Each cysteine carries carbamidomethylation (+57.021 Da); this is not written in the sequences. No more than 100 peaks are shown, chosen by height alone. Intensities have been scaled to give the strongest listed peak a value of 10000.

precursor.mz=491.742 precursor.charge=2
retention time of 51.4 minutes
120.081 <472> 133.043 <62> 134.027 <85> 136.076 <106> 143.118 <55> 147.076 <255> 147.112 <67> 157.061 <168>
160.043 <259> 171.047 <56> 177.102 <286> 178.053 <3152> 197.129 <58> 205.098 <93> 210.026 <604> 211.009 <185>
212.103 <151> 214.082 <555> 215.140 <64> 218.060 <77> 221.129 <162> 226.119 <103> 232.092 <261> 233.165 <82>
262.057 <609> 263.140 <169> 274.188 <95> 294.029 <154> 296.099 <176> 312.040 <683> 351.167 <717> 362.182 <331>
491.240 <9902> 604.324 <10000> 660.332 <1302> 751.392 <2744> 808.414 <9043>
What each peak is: 120.081 (imm(F)), 133.043 (imm(C(cam))), 147.076 (a2), 157.061 (b2-18), 177.102 (internal GF-28), 205.098 (internal GF), 214.082 (b3-18), 218.060 (internal GC), 232.092 (b3), 274.188 (y2), 604.324 (y5), 751.392 (y6), 808.414 (y7)
Top hit: SSGFIGCVR (0.75)

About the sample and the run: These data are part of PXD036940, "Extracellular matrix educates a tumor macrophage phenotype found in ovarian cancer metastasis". Source species: Homo sapiens. Conditions of this sample: clinical group: ovarian cancer metastasis; extract: ECM enrichment, urea solubilization, trypsin digest. Enzyme: trypsin. The peptides were measured on Q Exactive.